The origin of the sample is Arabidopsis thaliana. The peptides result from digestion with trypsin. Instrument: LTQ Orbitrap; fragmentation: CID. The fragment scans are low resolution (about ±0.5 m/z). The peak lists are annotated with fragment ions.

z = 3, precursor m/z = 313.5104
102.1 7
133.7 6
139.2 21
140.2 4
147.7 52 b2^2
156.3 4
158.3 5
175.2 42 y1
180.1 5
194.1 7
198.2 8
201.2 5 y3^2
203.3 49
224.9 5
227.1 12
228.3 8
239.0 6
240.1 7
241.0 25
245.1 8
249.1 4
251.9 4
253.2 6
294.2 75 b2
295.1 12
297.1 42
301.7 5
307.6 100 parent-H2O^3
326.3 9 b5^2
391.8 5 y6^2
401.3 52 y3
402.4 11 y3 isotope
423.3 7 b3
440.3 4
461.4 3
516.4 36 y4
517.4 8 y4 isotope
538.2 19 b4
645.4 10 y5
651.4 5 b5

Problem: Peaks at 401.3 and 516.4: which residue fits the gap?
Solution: Gap 115.1: aspartate (D), residue mass 115.0.

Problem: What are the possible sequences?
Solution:
  RHEDLLR (confidence 0.99)

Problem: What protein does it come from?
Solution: Phototropin-2 (PHOT2, P93025), residues 340 to 346; it is shared, with other genes numbering 1.

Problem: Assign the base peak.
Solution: The m/z 307.6 peak is parent-H2O^3, meaning the whole peptide after loss of water.